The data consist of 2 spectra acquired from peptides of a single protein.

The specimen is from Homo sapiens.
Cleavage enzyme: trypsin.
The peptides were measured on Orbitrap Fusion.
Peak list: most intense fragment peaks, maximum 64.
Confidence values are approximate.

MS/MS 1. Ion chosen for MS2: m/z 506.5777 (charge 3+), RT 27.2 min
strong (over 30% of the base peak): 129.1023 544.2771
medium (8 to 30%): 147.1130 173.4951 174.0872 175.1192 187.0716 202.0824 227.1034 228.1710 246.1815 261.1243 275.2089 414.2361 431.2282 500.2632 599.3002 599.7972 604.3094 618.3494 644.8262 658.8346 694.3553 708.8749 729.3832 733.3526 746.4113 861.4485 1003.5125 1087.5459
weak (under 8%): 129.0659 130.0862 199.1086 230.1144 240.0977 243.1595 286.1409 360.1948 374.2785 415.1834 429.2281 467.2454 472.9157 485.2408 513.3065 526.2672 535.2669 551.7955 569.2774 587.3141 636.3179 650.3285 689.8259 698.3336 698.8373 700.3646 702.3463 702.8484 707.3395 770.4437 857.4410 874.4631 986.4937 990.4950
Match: NSTQPEKESNLDR
Conf.: 0.99
Close rivals: nothing close
Ion assignments:
175.12,y1+
604.31,y5+
733.35,y6+
861.45,y7+
431.23,y7++
990.50,y8+
1087.55,y9+
544.28,y9++
658.83,y11++
702.35,y12++
202.08,b2+
535.27,y9-H2O++
599.30,y10-H2O++
599.80,y10-NH3++
174.09,a2+
702.85,y12++ iso1

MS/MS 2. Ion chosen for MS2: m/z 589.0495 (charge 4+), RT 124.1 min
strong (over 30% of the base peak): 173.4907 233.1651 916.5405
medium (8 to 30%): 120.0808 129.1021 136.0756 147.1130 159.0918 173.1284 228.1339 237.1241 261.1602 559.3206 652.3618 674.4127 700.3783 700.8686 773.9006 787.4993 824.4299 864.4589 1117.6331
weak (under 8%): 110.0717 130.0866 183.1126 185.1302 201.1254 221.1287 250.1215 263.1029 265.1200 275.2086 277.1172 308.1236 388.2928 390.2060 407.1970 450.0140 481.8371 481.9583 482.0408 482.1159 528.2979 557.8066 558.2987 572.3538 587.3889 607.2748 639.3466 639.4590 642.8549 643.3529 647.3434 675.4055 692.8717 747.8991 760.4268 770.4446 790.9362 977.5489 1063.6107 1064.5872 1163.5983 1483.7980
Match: LNYDTVTFDGLHISLC(cm)DLKK
Conf.: 0.99
Close rivals: nothing close
Ion assignments:
147.11,y1+
275.21,y2+
388.29,y3+
864.46,y7+
977.55,y8+
557.81,y9++
642.85,y11++
700.38,y12++
773.90,y13++
824.43,y14++
228.13,b2+
607.27,b5+
129.10,y1-H2O+
130.09,y1-NH3+
110.07,immonium H
120.08,immonium F
136.08,immonium Y
643.35,y11++ iso1

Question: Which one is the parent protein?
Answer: E3 ubiquitin-protein ligase RBBP6 (RBBP6, Q7Z6E9).